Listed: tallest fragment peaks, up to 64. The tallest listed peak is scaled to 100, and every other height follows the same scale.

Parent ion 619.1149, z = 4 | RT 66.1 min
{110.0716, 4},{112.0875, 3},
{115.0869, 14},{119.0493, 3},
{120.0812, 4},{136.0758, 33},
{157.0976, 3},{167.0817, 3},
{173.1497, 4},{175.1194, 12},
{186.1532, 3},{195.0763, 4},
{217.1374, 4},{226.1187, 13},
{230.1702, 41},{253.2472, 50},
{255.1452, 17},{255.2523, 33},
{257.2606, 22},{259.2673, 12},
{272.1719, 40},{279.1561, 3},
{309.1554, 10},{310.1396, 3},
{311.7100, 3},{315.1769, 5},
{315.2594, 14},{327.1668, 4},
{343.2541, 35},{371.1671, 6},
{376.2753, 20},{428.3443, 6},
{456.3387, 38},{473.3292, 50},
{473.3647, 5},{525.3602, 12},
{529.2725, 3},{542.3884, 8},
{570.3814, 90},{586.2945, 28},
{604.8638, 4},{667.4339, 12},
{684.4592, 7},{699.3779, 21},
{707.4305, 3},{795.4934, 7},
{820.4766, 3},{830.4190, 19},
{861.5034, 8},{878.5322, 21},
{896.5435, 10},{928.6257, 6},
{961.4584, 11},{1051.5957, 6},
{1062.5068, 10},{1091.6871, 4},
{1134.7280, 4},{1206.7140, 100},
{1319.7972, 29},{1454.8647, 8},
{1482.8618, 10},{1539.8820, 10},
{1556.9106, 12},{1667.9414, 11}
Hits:
#1 (tmt)-LIDK(tmt)YDLYGQVAYPK(tmt) (confidence 0.99)
Mods: a TMT 6/10/11-plex tag on the N-terminus, a TMT 6/10/11-plex tag on K4 and a TMT 6/10/11-plex tag on K15; Calculated mass: 2472.4237 Da; Share of listed intensity explained: 42%; Bonds covered: 12 of 14
Peaks accounted for: 136.0758 immonium Y | 230.1702 intact tag | 315.2594 a1 | 343.2541 b1 | 376.2753 y1 | 428.3443 a2 | 456.3387 b2 | 473.3292 y2 | 707.4305 y4 | 928.6257 b4 | 1091.6871 b5 | 1206.7140 b6 | 1319.7972 b7 | 1454.8647 a8 | 1482.8618 b8 | 1539.8820 b9 | 1667.9414 b10
Further peaks fit a co-eluting peptide: (tmt)-LINPQTMMLGQEPR, charge 3, m/z 619.67; its peaks: 175.1194 y1 | 272.1719 y2 | 529.2725 y4 | 570.3814 b3 | 586.2945 y5 | 667.4339 b4 | 699.3779 y6 | 795.4934 b5 | 830.4190 y7 | 896.5435 b6 | 961.4584 y8 | 1062.5068 y9

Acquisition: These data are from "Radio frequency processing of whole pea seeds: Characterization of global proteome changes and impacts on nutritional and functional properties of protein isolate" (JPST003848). Species sampled: Lathyrus oleraceus subsp. oleraceus. The sample: material: seed protein isolate. The peptides result from digestion with trypsin. What were the spectra measured on? Q Exactive.